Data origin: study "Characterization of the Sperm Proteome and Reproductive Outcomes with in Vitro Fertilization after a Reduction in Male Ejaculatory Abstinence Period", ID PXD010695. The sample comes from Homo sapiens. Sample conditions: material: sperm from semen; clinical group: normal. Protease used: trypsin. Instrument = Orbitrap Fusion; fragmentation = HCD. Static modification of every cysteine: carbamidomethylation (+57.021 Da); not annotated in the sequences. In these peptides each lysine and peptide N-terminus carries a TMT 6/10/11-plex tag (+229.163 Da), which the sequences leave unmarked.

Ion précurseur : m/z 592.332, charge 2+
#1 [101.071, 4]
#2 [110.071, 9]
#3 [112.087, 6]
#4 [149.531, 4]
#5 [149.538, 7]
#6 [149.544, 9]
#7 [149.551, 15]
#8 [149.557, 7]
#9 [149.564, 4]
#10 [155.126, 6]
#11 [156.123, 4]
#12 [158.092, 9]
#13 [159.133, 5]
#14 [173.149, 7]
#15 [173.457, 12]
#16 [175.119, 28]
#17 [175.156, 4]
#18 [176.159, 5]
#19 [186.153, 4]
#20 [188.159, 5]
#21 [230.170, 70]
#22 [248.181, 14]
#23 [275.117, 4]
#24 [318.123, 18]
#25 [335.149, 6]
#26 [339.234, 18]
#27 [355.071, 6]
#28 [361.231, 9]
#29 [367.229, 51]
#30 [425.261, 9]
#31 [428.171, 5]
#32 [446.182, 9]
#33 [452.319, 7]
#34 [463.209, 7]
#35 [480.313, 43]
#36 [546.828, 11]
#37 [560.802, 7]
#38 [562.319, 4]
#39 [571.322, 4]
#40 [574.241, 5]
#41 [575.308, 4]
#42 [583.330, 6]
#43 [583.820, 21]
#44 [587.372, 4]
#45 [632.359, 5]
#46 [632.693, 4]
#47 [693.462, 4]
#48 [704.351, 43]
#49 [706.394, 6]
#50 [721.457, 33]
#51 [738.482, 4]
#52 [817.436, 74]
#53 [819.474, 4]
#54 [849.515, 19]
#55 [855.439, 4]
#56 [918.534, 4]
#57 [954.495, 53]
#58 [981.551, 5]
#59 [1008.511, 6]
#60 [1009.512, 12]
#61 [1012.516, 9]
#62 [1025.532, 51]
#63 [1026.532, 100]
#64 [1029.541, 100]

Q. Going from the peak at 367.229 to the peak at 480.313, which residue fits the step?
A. The gap equals 113.084 and corresponds to leucine or isoleucine (L/I), which has a residue mass of 113.084.

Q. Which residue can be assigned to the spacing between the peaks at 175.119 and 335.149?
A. Between the peaks lies a gap of 160.030, matching cysteine (C) with carbamidomethylation, for which the residue mass is 160.031.

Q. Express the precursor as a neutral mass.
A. 1182.649 Da, where the mass equals 2 times (m/z − 1.00728).

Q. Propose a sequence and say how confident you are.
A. HLLQQCR
Estimated confidence: good, 95%
Alternative assignments: none in contention

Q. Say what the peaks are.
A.
m/z 817.436: y6+
m/z 230.170: intact tag
m/z 367.229: b1+
m/z 480.313: b2+
m/z 704.351: y5+
m/z 721.457: b4+
m/z 175.119: y1+
m/z 583.820: precursor-NH3++
m/z 849.515: b5+
m/z 318.123: y2-NH3+
m/z 339.234: a1+
m/z 110.071: Imm-H
m/z 361.231: b4++
m/z 158.092: y1-NH3+
m/z 446.182: y3-NH3+
m/z 425.261: b5++
m/z 463.209: y3+
m/z 452.319: a2+
m/z 335.149: y2+
m/z 583.330: precursor-H2O++
m/z 112.087: Imm-R-NH3
m/z 574.241: y4-NH3+
m/z 101.071: Imm-Q
m/z 693.462: a4+

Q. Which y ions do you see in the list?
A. y1, y2, y3, y5 and y6.

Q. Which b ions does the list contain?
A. b1, b2, b4 and b5.

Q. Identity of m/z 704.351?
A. The signal at m/z 704.351 corresponds to y5+, namely the last 5 residues (LQQCR), charge 1+.

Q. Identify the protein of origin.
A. Serine/threonine-protein phosphatase 6 regulatory subunit 1 (PPP6R1, Q9UPN7), residues 432 to 438.